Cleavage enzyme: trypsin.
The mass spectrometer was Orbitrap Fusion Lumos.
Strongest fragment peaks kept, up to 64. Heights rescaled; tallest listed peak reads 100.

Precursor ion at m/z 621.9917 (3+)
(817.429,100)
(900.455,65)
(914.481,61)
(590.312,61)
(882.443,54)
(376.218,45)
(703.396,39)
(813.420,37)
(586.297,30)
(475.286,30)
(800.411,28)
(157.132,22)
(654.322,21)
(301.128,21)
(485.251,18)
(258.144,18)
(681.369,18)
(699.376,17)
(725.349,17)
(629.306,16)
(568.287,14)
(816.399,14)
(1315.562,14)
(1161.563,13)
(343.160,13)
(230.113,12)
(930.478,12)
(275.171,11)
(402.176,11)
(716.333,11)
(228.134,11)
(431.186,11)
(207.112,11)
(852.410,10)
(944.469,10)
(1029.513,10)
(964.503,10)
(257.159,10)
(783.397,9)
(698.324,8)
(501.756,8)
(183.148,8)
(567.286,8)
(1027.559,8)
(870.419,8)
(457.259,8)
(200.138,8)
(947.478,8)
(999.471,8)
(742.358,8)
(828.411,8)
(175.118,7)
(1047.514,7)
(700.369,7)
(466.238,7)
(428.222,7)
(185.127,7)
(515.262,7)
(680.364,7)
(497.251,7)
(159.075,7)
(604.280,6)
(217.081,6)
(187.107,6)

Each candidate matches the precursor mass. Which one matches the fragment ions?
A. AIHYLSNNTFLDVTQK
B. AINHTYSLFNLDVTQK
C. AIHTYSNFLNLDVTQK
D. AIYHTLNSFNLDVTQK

D, which is AIYHTLNSFNLDVTQK. Per candidate, the matched b and y ions number 8 for A, 12 for B, 10 for C and 14 for D.

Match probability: 99%
Labelled peaks:
- a2, 157.132
- b2, 185.127
- internal-LN-CO, 200.138
- internal-LN, 228.134
- internal-TQ, 230.113
- y2-H2O, 257.159
- y2-NH3, 258.144
- y2, 275.171
- internal-YH, 301.128
- internal-NLD, 343.160
- y3, 376.218
- internal-YHT, 402.176
- internal-HTLN, 466.238
- y4, 475.286
- b4, 485.251
- b9-H2O^2, 515.262
- b5-H2O, 568.287
- b5, 586.297
- y5, 590.312
- b6-H2O, 681.369
- b6, 699.376
- y6, 703.396
- y7-NH3, 800.411
- b7, 813.420
- b8-H2O, 882.443
- b8, 900.455
- y8-NH3, 947.478
- y8, 964.503
- b9-H2O, 1029.513
- b9, 1047.514
- b10, 1161.563